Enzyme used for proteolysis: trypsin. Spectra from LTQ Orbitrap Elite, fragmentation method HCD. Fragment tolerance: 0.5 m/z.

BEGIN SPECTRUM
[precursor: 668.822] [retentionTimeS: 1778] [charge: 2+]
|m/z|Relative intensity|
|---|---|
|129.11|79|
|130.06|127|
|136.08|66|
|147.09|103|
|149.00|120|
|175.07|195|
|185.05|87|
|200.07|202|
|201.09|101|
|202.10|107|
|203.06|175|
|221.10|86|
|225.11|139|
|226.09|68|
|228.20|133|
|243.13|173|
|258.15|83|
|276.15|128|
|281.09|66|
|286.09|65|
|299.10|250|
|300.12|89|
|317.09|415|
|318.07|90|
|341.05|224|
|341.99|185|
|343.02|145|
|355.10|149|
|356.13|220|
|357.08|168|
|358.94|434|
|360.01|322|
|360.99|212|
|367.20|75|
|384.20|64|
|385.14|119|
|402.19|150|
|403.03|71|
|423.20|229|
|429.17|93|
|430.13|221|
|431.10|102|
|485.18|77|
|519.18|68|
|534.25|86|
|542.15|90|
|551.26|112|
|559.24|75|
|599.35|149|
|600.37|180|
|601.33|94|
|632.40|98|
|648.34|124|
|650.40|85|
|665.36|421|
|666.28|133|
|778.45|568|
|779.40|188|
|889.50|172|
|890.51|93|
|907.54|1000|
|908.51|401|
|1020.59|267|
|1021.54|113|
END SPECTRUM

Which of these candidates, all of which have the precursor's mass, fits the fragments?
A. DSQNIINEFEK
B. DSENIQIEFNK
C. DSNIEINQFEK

(C)

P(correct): 99%
Ions assigned: 129.11 y1-H2O, 130.06 y1-NH3, 147.09 y1, 175.07 a2, 185.05 b2-H2O, 203.06 b2, 258.15 y2-H2O, 276.15 y2, 299.10 b3-H2O, 317.09 b3, 402.19 a4, 423.20 y3, 430.13 b4, 534.25 y4-NH3, 542.15 b5-NH3, 551.26 y4, 559.24 b5, 648.34 y5-NH3, 665.36 y5, 666.28 y5 isotope, 778.45 y6, 779.40 y6 isotope, 907.54 y7, 908.51 y7 isotope, 1020.59 y8, 1021.54 y8 isotope